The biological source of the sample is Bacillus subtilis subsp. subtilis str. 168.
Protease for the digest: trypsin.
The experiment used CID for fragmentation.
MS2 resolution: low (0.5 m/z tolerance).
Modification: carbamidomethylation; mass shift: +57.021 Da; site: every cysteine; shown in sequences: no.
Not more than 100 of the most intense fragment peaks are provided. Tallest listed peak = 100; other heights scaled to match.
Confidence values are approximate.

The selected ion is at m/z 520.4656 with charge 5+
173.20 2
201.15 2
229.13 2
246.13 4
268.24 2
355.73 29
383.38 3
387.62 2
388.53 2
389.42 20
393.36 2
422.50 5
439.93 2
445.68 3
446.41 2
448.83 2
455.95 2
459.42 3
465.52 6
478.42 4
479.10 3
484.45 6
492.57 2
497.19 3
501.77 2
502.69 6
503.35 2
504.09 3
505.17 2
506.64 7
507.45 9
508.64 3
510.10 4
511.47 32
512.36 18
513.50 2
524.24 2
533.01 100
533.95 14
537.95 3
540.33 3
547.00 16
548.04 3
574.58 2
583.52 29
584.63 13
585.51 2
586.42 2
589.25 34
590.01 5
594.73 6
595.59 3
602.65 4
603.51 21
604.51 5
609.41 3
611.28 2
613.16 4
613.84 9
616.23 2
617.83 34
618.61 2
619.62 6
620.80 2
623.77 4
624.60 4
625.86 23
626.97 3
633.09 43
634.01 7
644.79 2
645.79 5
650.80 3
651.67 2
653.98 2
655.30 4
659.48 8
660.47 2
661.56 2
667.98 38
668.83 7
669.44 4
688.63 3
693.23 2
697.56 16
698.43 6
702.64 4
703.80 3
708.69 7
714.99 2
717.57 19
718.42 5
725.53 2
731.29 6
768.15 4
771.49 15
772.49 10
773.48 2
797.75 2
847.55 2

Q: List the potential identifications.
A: MNYNIRGENIEVTPALKDHVER
Probability: 99%

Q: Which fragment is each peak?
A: 540.33 -> y4; 533.01 -> y9^2; 583.52 -> y10^2; 633.09 -> y11^2; 697.56 -> y12^2; 246.13 -> b2; 547.00 -> b9^2; 603.51 -> b10^2; 667.98 -> b11^2; 717.57 -> b12^2

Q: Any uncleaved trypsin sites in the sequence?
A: 2, located after R6 and K17.

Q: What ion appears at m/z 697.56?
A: The ion observed at m/z 697.56 is y12^2. It represents the last 12 residues (EVTPALKDHVER), charge 2+.

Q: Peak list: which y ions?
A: y4, y9, y10, y11 and y12.

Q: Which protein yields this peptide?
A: Ribosome hibernation promotion factor (yvyD, P28368), residues 1 to 22.